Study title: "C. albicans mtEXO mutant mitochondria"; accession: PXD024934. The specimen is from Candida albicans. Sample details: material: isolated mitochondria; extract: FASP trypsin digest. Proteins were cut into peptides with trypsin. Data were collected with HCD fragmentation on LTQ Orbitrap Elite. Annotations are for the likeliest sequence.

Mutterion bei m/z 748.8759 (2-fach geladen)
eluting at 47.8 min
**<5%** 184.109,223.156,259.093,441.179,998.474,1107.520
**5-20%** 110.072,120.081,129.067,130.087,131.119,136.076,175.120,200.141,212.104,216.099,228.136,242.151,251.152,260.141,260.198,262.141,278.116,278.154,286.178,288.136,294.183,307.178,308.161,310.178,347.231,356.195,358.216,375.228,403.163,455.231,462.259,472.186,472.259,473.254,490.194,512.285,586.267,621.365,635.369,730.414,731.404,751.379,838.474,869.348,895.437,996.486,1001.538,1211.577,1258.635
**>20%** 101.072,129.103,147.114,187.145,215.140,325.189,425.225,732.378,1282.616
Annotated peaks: 187.145 a2, 215.140 b2, 129.103 y1-H2O, 147.114 y1, 101.072 immonium Q, 732.378 y6, 1282.616 y11, 136.076 immonium Y, 512.285 y4, 130.087 y1-NH3, 110.072 immonium H, 996.486 y8, 895.437 y7, 1211.577 y10, 286.178 b3, 262.141 y2, 375.228 y3, 1107.520 y9-NH3
Peptide matches:
1. TIASQTYGYHIDK [almost certain]
Modified residues: none | Elemental formula: C67H101N17O22 | Intensity explained: 46% | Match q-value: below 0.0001